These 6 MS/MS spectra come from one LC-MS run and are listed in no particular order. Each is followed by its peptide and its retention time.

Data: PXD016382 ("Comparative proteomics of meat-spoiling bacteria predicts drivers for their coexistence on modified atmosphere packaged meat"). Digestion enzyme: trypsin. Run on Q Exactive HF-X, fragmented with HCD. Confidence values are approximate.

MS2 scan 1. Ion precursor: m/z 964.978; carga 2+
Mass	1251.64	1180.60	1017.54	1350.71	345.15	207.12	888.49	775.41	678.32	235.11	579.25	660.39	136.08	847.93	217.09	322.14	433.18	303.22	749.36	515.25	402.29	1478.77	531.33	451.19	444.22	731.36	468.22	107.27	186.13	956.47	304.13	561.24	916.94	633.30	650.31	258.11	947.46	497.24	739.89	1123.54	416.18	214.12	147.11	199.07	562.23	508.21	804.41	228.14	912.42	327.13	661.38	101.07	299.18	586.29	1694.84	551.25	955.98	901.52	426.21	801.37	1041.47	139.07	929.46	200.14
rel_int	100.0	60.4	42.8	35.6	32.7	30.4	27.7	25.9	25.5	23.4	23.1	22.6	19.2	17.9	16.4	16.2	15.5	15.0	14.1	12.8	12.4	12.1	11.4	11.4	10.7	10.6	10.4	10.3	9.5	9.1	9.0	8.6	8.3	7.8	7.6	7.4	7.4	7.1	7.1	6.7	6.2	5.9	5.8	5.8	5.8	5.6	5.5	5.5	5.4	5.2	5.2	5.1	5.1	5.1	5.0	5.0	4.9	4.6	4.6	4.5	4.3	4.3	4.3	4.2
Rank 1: AYSEQVAYEIDEEVRK
Chance of being right: 99%
Alternatives: n/a
Explained peaks: y(1) at 147.11; y(2) at 303.22; y(3) at 402.29; y(4) at 531.33; y(6) at 775.41; y(7) at 888.49; y(8) at 1017.54; y(9) at 1180.60; y(10) at 1251.64; y(11) at 1350.71; y(12) at 1478.77; y(12)^2 at 739.89; y(13)^2 at 804.41; y(14) at 1694.84; y(14)^2 at 847.93; y(15)^2 at 929.46; b(2) at 235.11; b(3) at 322.14; b(4) at 451.19; b(5) at 579.25; b(6) at 678.32; b(7) at 749.36; b(8) at 912.42; b(9) at 1041.47; b(3)-18 at 304.13; b(4)-18 at 433.18; b(5)-18 at 561.24; a(2) at 207.12; a(5) at 551.25; p-18^2 at 955.98; p-17^2 at 956.47; internal SE-18 at 199.07; internal QV-28 at 200.14; internal SE at 217.09; internal QV at 228.14; internal EQ at 258.11; internal QVA at 299.18; internal SEQ-18 at 327.13; internal SEQ at 345.15; internal SEQV at 444.22; internal YSEQ at 508.21; imm(Q) at 101.07; imm(Y) at 136.08
RT: 45.4 min

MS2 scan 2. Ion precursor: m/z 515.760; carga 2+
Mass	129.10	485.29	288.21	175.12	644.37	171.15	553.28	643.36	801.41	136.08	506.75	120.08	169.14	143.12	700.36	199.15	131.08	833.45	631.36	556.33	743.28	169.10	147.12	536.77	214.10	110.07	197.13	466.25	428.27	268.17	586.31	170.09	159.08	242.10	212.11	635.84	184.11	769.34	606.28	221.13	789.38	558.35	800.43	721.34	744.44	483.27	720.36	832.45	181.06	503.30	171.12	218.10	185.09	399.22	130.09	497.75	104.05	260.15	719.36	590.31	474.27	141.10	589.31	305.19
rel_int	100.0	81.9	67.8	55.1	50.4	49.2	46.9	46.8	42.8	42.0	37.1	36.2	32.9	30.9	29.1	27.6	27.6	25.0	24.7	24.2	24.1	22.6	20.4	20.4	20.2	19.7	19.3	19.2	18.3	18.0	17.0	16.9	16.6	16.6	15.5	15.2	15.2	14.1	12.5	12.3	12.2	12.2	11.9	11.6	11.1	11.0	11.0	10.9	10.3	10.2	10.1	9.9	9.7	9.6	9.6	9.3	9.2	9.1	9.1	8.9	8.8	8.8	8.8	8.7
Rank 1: QTTFSYQR
Chance of being right: 95%
Alternatives: n/a
Explained peaks: y(1) at 175.12; y(3) at 466.25; y(4) at 553.28; y(5) at 700.36; b(2)-18 at 212.11; p-18^2 at 506.75; imm(F) at 120.08; imm(Y) at 136.08
RT: 31.4 min

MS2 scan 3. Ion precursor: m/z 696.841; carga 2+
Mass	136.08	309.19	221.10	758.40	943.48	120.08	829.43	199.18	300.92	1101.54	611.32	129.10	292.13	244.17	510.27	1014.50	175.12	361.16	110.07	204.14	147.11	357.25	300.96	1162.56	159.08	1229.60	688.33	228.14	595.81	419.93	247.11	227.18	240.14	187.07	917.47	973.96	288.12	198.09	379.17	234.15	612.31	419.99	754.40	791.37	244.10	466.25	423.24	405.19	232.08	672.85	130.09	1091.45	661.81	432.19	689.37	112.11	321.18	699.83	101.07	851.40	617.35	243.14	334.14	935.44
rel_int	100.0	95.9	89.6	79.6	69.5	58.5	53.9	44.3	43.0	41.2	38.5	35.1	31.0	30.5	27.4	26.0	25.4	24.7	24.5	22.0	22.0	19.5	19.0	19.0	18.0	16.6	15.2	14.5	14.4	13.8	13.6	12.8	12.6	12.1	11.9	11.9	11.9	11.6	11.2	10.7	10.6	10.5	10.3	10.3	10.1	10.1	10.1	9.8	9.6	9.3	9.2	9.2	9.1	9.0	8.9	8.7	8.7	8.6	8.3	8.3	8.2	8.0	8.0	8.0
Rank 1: YGASANAFTSFTR
Chance of being right: 99%
Alternatives: n/a
Explained peaks: y(1) at 175.12; y(3) at 423.24; y(4) at 510.27; y(5) at 611.32; y(6) at 758.40; y(7) at 829.43; y(8) at 943.48; y(9) at 1014.50; y(10) at 1101.54; y(12) at 1229.60; b(2) at 221.10; b(3) at 292.13; b(4) at 379.17; b(4)-18 at 361.16; b(5)-18 at 432.19; p-17^2 at 688.33; internal AS at 159.08; imm(F) at 120.08; imm(Y) at 136.08
RT: 45.8 min

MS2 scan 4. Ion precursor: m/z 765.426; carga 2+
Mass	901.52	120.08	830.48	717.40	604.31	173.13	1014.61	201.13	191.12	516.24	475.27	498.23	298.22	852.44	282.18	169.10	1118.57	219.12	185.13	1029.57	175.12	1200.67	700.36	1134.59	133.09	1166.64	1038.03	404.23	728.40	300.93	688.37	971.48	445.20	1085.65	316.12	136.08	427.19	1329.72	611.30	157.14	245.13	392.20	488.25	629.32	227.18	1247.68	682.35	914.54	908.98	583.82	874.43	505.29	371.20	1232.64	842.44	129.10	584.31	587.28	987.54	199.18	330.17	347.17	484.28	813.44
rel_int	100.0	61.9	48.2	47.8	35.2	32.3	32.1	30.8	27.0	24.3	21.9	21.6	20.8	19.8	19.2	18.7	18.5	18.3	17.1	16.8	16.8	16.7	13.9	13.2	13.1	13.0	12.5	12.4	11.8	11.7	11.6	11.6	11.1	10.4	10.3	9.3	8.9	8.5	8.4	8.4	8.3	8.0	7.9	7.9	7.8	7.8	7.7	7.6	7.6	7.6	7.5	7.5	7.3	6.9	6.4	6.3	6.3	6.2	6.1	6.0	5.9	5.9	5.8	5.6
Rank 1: SLEDAIALIEAGATR
Chance of being right: 99%
Alternatives: n/a
Explained peaks: y(1) at 175.12; y(4) at 404.23; y(5) at 475.27; y(6) at 604.31; y(7) at 717.40; y(8) at 830.48; y(9) at 901.52; y(10) at 1014.61; y(11) at 1085.65; y(12) at 1200.67; y(13) at 1329.72; b(2) at 201.13; b(3) at 330.17; b(4) at 445.20; b(5) at 516.24; b(6) at 629.32; b(7) at 700.36; b(8) at 813.44; b(4)-18 at 427.19; b(5)-18 at 498.23; b(7)-18 at 682.35; a(2) at 173.13; a(5) at 488.25; internal AI-28 at 157.14; internal AI at 185.13; internal LI-28 at 199.18; internal LI at 227.18; internal IAL at 298.22; internal EDA at 316.12; internal DAIA at 371.20
RT: 64.6 min

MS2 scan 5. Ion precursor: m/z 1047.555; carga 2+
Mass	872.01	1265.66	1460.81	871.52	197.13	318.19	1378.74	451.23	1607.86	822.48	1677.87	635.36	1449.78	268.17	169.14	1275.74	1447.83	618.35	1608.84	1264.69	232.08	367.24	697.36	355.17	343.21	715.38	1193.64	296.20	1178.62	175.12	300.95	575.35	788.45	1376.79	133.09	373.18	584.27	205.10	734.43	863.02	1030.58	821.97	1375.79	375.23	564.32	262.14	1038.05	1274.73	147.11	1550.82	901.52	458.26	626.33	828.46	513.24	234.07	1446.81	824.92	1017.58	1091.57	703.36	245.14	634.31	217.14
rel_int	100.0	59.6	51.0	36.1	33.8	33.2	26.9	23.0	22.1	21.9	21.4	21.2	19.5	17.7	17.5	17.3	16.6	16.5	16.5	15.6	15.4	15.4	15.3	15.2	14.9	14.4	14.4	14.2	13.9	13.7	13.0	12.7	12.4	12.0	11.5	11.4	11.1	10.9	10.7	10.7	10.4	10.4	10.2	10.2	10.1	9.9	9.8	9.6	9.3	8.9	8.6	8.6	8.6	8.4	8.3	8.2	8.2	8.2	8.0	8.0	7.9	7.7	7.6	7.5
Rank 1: GFIVGC(+57.02)PVAYELGIGFAPAR
Chance of being right: 90%
Alternatives: n/a
Explained peaks: y(1) at 175.12; y(3) at 343.21; y(6) at 618.35; y(8) at 788.45; y(9) at 901.52; y(10) at 1030.58; y(11) at 1193.64; y(12) at 1264.69; y(14) at 1460.81; y(16) at 1677.87; b(2) at 205.10; b(3) at 318.19; b(6) at 634.31; internal PVA at 268.17
RT: 64.2 min

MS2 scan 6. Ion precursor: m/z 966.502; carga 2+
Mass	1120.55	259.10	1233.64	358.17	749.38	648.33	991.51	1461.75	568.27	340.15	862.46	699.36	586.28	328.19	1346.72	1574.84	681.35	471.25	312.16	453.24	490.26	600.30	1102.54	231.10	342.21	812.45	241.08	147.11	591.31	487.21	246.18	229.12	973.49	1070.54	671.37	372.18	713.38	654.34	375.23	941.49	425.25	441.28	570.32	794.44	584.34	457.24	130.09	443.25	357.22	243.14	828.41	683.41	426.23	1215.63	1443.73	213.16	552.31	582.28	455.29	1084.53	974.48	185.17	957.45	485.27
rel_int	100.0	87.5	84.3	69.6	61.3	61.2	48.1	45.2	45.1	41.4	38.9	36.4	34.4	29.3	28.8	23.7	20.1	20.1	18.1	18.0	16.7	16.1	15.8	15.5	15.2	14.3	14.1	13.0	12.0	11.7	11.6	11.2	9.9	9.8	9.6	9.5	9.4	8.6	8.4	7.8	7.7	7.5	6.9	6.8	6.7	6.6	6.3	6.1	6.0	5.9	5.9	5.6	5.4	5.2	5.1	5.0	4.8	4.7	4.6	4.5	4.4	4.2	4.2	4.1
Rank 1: EEVLDLLEELTGTDEVK
Chance of being right: 99%
Alternatives: n/a
Explained peaks: y(1) at 147.11; y(2) at 246.18; y(3) at 375.23; y(4) at 490.26; y(5) at 591.31; y(6) at 648.33; y(7) at 749.38; y(8) at 862.46; y(9) at 991.51; y(10) at 1120.55; y(11) at 1233.64; y(12) at 1346.72; y(13) at 1461.75; y(14) at 1574.84; b(2) at 259.10; b(3) at 358.17; b(4) at 471.25; b(5) at 586.28; b(6) at 699.36; b(7) at 812.45; b(8) at 941.49; b(9) at 1070.54; y(1)-17 at 130.09; y(3)-18 at 357.22; y(9)-18 at 973.49; y(9)-17 at 974.48; y(10)-18 at 1102.54; y(11)-18 at 1215.63; y(13)-18 at 1443.73; b(2)-18 at 241.08; b(3)-18 at 340.15; b(4)-18 at 453.24; b(5)-18 at 568.27; b(6)-18 at 681.35; b(7)-18 at 794.44; a(2) at 231.10; a(4) at 443.25; a(6) at 671.37; internal VL-28 at 185.17; internal VL at 213.16; internal EV at 229.12; internal LE at 243.14; internal VLD at 328.19; internal EVL at 342.21; internal LEE at 372.18; internal VLDL at 441.28; internal LDLL at 455.29; internal EVLD at 457.24; internal LLEE at 485.27
RT: 69.3 min